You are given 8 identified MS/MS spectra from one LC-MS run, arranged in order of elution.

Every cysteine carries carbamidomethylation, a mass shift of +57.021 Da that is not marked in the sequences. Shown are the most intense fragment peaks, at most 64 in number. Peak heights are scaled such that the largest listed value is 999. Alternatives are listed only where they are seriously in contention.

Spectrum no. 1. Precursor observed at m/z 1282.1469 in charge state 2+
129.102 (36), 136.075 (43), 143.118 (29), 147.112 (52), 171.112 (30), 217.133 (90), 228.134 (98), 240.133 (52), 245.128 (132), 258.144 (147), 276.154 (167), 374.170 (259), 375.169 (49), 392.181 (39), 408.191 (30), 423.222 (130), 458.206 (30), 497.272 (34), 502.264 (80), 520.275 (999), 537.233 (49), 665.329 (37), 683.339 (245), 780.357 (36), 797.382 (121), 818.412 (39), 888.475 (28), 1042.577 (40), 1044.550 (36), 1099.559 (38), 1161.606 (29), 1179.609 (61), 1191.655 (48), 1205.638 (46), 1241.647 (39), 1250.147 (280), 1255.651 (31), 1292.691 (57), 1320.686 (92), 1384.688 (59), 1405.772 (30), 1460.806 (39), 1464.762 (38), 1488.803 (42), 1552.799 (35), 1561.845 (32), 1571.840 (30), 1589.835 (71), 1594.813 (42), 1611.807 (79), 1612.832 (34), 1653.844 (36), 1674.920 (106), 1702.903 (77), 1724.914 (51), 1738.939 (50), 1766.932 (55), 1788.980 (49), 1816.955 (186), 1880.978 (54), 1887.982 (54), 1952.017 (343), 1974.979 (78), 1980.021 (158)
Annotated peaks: 129.102 y1-H2O, 136.075 Y immonium, 143.118 a2, 147.112 y1, 171.112 b2, 217.133 int(PF-CO), 228.134 b3, 245.128 int(PF), 258.144 y2-H2O, 276.154 y2, 374.170 int(PFE), 375.169 b4, 408.191 int(YPF), 423.222 y3, 458.206 b5-H2O, 497.272 int(PATIN), 502.264 y4-H2O, 520.275 y4, 537.233 int(YPFE), 665.329 y5-H2O, 683.339 y5, 780.357 y6-NH3, 797.382 y6, 818.412 b15-H2O^2, 1044.550 y17^2, 1099.559 b10, 1161.606 y10-H2O, 1179.609 y10, 1191.655 b11-CH4SO, 1250.147 parent-CH4SO^2, 1255.651 b11, 1320.686 b12-CH4SO, 1384.688 b12, 1464.762 y12, 1552.799 b14, 1589.835 b15-CH4SO, 1594.813 y13-NH3, 1611.807 y13, 1653.844 b15, 1724.914 y14, 1766.932 b16, 1816.955 b17-CH4SO, 1880.978 b17, 1887.982 y15, 1974.979 y16, 1980.021 b18-CH4SO
Peptide: GLGM[+15.9949]TLSYLFREPATINYPFEK
Confidence: secure
Modifications: oxidation on M4
Error: -1.4 ppm
Taxon: Homo sapiens

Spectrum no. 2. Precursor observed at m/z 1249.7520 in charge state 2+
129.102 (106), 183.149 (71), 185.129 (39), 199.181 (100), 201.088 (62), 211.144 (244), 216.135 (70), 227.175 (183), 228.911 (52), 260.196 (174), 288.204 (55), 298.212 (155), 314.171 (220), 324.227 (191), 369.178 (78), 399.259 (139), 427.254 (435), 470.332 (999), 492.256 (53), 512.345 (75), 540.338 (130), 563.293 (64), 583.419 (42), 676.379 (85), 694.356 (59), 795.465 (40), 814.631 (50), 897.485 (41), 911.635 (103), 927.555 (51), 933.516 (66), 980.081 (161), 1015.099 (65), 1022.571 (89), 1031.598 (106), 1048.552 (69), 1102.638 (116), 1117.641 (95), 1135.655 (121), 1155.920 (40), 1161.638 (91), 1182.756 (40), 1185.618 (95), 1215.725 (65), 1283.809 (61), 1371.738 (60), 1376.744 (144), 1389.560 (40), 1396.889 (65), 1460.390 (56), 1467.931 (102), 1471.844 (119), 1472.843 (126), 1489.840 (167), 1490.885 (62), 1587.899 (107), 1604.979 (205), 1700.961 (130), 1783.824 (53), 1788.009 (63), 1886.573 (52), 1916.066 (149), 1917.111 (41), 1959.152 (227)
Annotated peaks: 129.102 y1-H2O, 183.149 int(LP-CO), 185.129 int(LA), 199.181 a2, 201.088 int(AE), 211.144 int(LP), 216.135 int(SK), 227.175 b2, 260.196 y2, 298.212 b3, 314.171 int(LAE), 324.227 int(IPL), 399.259 a4, 427.254 b4, 470.332 y4, 492.256 int(PASVH), 512.345 a5, 540.338 b5, 563.293 int(PASVHA), 583.419 y5, 795.465 b8, 911.635 y8, 980.081 y19^2, 1015.099 b20^2, 1031.598 b10, 1102.638 b11, 1182.756 y11, 1215.725 b12, 1283.809 y12, 1396.889 y13, 1467.931 y14, 1472.843 b15, 1587.899 b16, 1604.979 y15, 1700.961 b17, 1788.009 b18, 1916.066 b19, 1959.152 y19
Peptide: LLAELPASVHALTGVDLSKIPLIK
Confidence: secure
Modifications: none
Error: +0.4 ppm
Taxon: Homo sapiens

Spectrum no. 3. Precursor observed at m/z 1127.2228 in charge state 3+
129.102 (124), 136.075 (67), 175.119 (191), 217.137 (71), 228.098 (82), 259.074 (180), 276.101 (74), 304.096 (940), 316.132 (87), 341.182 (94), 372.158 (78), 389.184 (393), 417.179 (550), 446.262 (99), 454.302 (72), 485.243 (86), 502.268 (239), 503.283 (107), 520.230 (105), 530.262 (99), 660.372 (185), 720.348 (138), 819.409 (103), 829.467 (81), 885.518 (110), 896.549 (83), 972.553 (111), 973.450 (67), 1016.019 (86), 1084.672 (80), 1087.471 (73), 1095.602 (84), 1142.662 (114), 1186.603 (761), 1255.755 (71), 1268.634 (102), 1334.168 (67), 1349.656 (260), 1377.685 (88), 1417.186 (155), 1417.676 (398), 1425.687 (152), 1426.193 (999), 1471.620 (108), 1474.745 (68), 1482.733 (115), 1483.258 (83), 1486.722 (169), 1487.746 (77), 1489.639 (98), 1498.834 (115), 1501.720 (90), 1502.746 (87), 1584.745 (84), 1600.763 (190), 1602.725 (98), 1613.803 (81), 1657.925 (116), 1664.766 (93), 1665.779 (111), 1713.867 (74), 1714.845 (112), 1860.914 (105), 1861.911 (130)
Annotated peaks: 136.075 Y immonium, 175.119 y1, 276.101 a3, 304.096 b3, 316.132 int(PSM), 389.184 a4, 417.179 b4, 502.268 a5, 520.230 y4, 530.262 b5, 720.348 y6, 819.409 y7, 1016.019 y18^2, 1186.603 y11, 1349.656 y12, 1417.186 y25-NH3^2, 1417.676 y25-NH3^2 isotope, 1425.687 y25^2, 1486.722 y13, 1487.746 b27^2, 1501.720 b14-H2O, 1600.763 y14, 1713.867 y15, 1860.914 y16, 1861.911 y16 isotope
Peptide: N[+0.9840]GMIIPSMYNNLGLFINHYPNGVVTVNCAR
Confidence: secure
Modifications: deamidation on N1
Error: +4.6 ppm
Taxon: Homo sapiens

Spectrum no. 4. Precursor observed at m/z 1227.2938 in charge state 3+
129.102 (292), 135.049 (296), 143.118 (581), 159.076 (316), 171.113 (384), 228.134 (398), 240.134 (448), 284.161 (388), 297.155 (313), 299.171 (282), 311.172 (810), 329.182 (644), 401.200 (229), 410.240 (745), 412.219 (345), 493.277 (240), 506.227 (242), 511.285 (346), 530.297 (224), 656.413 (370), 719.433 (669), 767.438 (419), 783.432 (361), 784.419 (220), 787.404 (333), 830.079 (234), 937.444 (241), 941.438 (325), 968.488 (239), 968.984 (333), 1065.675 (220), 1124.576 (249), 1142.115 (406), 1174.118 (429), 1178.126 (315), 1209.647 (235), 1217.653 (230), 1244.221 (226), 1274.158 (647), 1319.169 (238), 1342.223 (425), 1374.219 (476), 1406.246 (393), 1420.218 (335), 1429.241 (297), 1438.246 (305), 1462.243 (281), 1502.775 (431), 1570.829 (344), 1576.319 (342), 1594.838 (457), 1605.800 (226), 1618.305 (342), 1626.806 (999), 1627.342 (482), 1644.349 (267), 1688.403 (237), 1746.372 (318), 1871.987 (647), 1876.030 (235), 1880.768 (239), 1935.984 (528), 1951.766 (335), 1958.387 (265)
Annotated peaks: 129.102 y1-H2O, 143.118 a2, 159.076 int(GT), 171.113 b2, 228.134 b3, 311.172 b4-H2O, 329.182 b4, 401.200 int(RPM[+15.9949]), 410.240 b5-H2O, 506.227 int(TFEQ), 511.285 b6-H2O, 719.433 y6-CH4SO, 783.432 y6, 787.404 b8-H2O, 968.488 y16^2, 968.984 y16^2 isotope, 1124.576 y19^2, 1142.115 y20-CH4SO^2, 1174.118 y20^2, 1209.647 y21^2, 1274.158 y22^2, 1342.223 y24-CH4SO^2, 1374.219 y24^2, 1406.246 y25-CH4SO^2, 1429.241 y25-H2O^2, 1438.246 y25^2, 1502.775 y26^2, 1570.829 y13, 1576.319 y27^2, 1618.305 y28-NH3^2, 1626.806 y28^2, 1746.372 y31-H2O^2, 1935.984 y16
Peptide: GIGTVTFEQSIEAVQAISMFNGQLLFDRPM[+15.9949]HVK
Confidence: probable
Modifications: oxidation on M30
Error: +1.6 ppm
Taxon: Homo sapiens

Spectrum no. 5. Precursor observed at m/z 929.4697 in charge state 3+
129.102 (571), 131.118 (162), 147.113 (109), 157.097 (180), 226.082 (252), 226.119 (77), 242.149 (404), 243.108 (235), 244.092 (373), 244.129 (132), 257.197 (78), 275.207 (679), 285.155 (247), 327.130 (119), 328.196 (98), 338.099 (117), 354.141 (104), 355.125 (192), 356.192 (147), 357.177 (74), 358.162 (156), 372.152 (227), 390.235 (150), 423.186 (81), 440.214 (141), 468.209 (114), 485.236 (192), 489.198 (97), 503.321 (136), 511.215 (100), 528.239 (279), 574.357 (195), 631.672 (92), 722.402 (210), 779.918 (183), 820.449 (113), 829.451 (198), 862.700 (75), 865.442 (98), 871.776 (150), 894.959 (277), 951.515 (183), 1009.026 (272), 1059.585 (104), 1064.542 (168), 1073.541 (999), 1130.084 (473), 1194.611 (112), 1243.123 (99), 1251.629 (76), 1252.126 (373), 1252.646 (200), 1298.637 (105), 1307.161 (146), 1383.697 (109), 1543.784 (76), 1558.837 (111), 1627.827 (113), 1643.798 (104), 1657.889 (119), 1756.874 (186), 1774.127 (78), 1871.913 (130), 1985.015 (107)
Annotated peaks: 129.102 a1, 147.113 y1, 157.097 b1, 226.082 int(NE-H2O), 243.108 int(QN), 244.092 int(NE), 244.129 int(DK), 257.197 y2-H2O, 275.207 y2, 285.155 b2, 354.141 int(QNE-H2O), 357.177 int(NEI), 358.162 int(IED), 372.152 int(QNE), 390.235 y3, 485.236 int(QNEI), 503.321 y4, 511.215 b4-NH3, 528.239 b4, 574.357 y5, 722.402 y14^2, 779.918 y15^2, 820.449 y16-H2O^2, 829.451 y16^2, 894.959 y17^2, 951.515 y18^2, 1009.026 y19^2, 1059.585 y11, 1064.542 y20-H2O^2, 1073.541 y20^2, 1130.084 y21^2, 1194.611 y22^2, 1243.123 y23-NH3^2, 1251.629 y23^2, 1307.161 y24-NH3^2, 1558.837 y15, 1657.889 y16
Peptide: [+43.0058]-LQNEIEDLMVDVERSNAAAAALDKK
Confidence: secure
Modifications: carbamylation on the N-terminus
Error: -1.6 ppm

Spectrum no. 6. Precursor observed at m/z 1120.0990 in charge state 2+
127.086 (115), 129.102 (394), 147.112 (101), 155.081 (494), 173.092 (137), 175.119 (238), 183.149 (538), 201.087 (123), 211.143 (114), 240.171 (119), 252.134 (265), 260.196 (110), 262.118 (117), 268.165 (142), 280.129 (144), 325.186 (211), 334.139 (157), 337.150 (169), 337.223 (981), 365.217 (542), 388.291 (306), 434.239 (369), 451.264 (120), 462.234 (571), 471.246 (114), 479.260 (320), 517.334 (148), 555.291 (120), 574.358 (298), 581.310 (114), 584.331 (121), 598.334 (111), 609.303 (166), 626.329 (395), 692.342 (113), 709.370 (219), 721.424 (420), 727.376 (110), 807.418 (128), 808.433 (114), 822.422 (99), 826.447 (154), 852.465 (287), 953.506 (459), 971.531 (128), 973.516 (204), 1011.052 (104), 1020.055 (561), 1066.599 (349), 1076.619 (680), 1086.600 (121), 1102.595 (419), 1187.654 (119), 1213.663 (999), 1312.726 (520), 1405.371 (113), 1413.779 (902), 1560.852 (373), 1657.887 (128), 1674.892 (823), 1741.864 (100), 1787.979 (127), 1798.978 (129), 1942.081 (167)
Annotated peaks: 127.086 int(PG-CO), 129.102 y1-H2O, 147.112 y1, 155.081 int(PG), 173.092 a2, 183.149 int(PI-CO), 201.087 b2, 211.143 int(PI), 252.134 int(PGP), 260.196 y2, 262.118 int(NF), 268.165 int(GPI), 280.129 b3-H2O, 325.186 int(PIN), 334.139 int(FGE), 337.150 b4-H2O, 365.217 int(PGPI), 388.291 y3, 462.234 int(NFTV), 479.260 int(PGPIN), 517.334 y4, 574.358 y5, 598.334 y10-H2O^2, 626.329 int(PGPINF), 721.424 y6, 852.465 y7, 953.506 y8, 971.531 y17^2, 1011.052 y18-H2O^2, 1020.055 y18^2, 1066.599 y9, 1213.663 y10, 1312.726 y11, 1413.779 y12, 1560.852 y13, 1674.892 y14, 1787.979 y15
Peptide: EAPGPINFTVFLTMFGEKLK
Confidence: secure
Modifications: none
Error: +3.4 ppm

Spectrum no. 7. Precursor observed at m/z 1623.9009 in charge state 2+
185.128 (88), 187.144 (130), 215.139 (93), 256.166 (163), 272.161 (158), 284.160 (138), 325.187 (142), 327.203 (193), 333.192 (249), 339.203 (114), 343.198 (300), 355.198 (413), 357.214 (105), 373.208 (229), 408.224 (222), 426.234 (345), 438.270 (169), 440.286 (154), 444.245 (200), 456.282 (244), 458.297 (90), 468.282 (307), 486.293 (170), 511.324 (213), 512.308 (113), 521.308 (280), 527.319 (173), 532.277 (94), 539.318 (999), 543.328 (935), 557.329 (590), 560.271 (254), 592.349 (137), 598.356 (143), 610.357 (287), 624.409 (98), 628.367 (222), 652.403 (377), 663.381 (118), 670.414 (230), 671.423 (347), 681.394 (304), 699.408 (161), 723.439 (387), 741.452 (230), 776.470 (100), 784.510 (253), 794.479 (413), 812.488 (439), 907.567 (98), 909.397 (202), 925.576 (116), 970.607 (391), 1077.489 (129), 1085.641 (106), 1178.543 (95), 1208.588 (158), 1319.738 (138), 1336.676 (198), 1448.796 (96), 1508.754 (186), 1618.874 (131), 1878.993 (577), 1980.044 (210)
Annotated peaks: 185.128 int(AL), 187.144 a2, 215.139 b2, 256.166 int(ALA), 272.161 int(ISA), 284.160 b3-H2O, 327.203 int(AIAA), 333.192 y2, 343.198 int(SALA), 355.198 b4-H2O, 373.208 b4, 458.297 a5, 468.282 b5-H2O, 486.293 b5, 539.318 b6-H2O, 543.328 y4, 557.329 b6, 560.271 int(PYGIE), 652.403 b7-H2O, 670.414 b7, 671.423 y5, 723.439 b8-H2O, 741.452 b8, 784.510 y6, 794.479 b9-H2O, 812.488 b9, 907.567 b10-H2O, 925.576 b10, 970.607 y8, 1085.641 y9, 1319.738 y11, 1618.874 y14, 1878.993 y16, 1980.044 y17
Peptide: TISALAIAALAEAATPYGIESFDSVLKPLWK
Confidence: probable
Modifications: none
Error: +8.8 ppm
Taxon: Homo sapiens

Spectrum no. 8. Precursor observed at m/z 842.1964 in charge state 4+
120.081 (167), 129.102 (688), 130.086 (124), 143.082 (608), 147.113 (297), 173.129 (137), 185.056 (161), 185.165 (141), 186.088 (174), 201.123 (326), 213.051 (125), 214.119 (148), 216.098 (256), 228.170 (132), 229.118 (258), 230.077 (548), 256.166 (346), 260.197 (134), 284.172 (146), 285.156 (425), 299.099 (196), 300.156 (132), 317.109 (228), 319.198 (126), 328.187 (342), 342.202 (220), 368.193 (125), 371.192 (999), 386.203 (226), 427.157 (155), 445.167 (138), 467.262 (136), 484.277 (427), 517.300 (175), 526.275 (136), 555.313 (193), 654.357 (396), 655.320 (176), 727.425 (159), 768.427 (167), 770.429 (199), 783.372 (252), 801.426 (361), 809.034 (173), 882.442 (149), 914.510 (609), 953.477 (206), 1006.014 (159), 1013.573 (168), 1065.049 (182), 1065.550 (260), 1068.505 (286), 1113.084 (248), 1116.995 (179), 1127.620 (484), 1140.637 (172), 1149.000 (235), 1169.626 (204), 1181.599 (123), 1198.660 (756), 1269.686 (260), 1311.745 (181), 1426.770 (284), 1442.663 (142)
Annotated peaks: 129.102 y1-H2O, 130.086 y1-NH3, 147.113 y1, 213.051 b2-NH3, 230.077 b2, 284.172 y2, 285.156 int(VNA), 299.099 b3-H2O, 300.156 int(LDA), 317.109 b3, 342.202 int(LLD), 386.203 int(NAVT), 427.157 b4-H2O, 445.167 b4, 526.275 y4, 655.320 y5, 783.372 y6, 882.442 y7, 953.477 y8, 1006.014 y17^2, 1068.505 y9, 1113.084 y19^2, 1169.626 y20^2, 1181.599 y10, 1269.686 y22^2, 1442.663 y12
Peptide: DNSQVNAVTVLTLLDKLVNM[+15.9949]LDAVQENQHK
Confidence: probable
Modifications: oxidation on M20
Error: +8.0 ppm
Taxon: Homo sapiens

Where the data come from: Origin (species): Homo sapiens. The peptides result from digestion with trypsin. Fragmentation type: HCD.